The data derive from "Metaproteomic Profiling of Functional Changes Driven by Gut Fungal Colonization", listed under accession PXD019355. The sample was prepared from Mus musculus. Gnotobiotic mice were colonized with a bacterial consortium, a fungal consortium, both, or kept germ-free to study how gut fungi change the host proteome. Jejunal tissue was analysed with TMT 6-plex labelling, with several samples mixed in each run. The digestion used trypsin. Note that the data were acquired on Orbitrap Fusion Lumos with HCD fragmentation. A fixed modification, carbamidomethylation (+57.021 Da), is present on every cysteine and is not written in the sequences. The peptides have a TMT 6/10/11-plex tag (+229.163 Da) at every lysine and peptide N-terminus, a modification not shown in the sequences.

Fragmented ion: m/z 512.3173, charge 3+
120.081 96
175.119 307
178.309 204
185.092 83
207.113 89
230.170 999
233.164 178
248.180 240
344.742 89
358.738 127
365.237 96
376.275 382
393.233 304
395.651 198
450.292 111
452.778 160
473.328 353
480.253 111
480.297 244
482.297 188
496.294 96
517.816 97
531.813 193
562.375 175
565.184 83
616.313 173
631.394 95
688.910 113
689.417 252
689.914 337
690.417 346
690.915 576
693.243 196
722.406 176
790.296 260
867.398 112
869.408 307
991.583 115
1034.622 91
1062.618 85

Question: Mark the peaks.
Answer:
376.275: y1 +K
473.328: y2 +P
631.394: y4 +SA
358.738: b2++ +KE
452.778: b4++ +TS
991.583: b5 +S
496.294: b5++
1062.618: b6 +A
531.813: b6++
1034.622: a6
230.170: tag ion

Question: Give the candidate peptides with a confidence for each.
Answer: KETSSAPK
ID confidence: high, 99%